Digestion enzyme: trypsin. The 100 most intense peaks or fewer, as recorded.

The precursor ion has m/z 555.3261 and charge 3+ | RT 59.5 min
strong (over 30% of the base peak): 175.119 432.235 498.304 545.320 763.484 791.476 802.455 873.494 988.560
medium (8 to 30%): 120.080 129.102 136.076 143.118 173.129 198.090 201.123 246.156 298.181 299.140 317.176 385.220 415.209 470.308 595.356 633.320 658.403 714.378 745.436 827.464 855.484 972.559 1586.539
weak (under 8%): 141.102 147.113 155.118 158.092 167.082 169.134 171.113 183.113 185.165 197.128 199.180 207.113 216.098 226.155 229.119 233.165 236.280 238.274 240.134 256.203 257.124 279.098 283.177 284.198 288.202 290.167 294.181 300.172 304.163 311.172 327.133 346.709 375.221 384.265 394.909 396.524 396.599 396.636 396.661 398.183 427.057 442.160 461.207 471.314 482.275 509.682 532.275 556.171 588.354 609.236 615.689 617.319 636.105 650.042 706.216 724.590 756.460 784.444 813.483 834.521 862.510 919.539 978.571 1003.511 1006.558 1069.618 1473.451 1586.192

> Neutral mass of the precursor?
From (m/z − 1.00728) × 3 we get 1662.956 Da.

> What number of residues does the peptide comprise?
15 residues long.

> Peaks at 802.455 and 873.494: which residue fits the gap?
A residue mass of 71.037, that of alanine (A), matches the observed gap of 71.039.

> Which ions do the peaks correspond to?
175.12 is y(1); 246.16 is y(2); 432.24 is y(3); 545.32 is y(4); 658.40 is y(5); 745.44 is y(6); 802.46 is y(7); 873.49 is y(8); 972.56 is y(9); 1069.62 is y(10); 385.22 is b(3); 498.30 is b(4); 595.36 is b(5); 298.18 is b(5) 2+; 346.71 is b(6) 2+; 791.48 is b(7); 862.51 is b(8); 919.54 is b(9); 1006.56 is b(10); 158.09 is y(1)-NH3; 415.21 is y(3)-NH3; 784.44 is y(7)-H2O; 855.48 is y(8)-H2O; 988.56 is b(10)-H2O; 470.31 is a(4); 763.48 is a(7); 834.52 is a(8); 978.57 is a(10); 143.12 is internal VA-CO; 169.13 is internal PV-CO; 171.11 is internal VA; 173.13 is internal SI-CO; 183.11 is internal SI-H2O; 197.13 is internal PV; 201.12 is internal SI; 216.10 is internal AGS; 229.12 is internal DL; 294.18 is internal PPV; 300.17 is internal IW; 482.28 is internal RDLP; 471.31 is a(4) M+1

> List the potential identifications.
LRDLPPVAGSIIWAR, probability 99%

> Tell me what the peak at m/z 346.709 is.
m/z 346.709 represents b(6) 2+, namely the first 6 residues (LRDLPP), charge 2+.

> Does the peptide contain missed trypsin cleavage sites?
1; cleavage was missed after R2.

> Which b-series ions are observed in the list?
b3, b4, b5, b6, b7, b8, b9 and b10.

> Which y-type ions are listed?
y1, y2, y3, y4, y5, y6, y7, y8, y9 and y10.